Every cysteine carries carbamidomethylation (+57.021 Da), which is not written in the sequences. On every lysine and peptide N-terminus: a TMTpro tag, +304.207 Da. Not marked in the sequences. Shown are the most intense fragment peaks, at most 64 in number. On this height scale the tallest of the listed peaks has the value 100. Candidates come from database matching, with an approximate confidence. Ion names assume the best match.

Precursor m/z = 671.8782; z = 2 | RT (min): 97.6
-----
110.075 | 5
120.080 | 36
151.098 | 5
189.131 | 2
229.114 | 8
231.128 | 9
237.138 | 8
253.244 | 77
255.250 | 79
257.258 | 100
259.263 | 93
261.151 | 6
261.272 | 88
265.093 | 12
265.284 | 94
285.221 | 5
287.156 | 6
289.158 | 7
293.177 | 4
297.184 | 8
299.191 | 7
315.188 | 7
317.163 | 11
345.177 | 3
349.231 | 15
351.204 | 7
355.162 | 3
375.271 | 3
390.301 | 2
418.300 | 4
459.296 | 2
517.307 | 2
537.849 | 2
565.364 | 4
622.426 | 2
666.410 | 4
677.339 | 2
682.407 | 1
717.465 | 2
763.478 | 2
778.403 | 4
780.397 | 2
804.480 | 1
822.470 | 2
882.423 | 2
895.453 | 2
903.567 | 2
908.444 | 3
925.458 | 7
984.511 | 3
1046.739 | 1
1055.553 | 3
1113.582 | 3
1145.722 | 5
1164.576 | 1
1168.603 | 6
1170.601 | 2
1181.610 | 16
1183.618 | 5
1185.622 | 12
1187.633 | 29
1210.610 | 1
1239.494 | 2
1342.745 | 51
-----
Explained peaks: 517.307 (y5), 677.339 (y6), 778.403 (y7), 925.458 (y8), 418.300 (b1), 565.364 (b2), 666.410 (b3), 984.511 (b6), 1055.553 (b7), 908.444 (y8-17), 895.453 (b5-18), 390.301 (a1), 1342.745 (precursor), 120.080 (immonium F)
Proposed peptide: IFTCSAALR - 90%
Modifications: only the fixed ones | Molecular formula: C53[13C]7H100N14[15N]2O16S | Calculated monoisotopic mass: 1341.7399 Da | Precursor error: +1.4 ppm | Explained intensity: 14% | Bonds covered: 6 of 8 | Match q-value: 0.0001 | Measured neutral mass: 1341.742 Da | Stretches of unproven order: S5-A6, L8-R9

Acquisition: The biological material was derived from Cricetulus griseus. Cell pellets lysed in RIPA, reduced/alkylated, on-bead trypsin digestion (KingFisher), TMTpro 16plex labeling, mixed, high-pH reversed-phase fractionation; nanoLC on Aurora C18 column with timsTOF Pro in DDA-PASEF positive mode. The sample: run type: fraction series; strain: CHO-K1 GS; material: cells; extract: tryptic peptides, high pH reversed-phase fraction; fraction: fraction 4. Proteins were proteolysed with trypsin. Spectra were acquired on timsTOF Pro.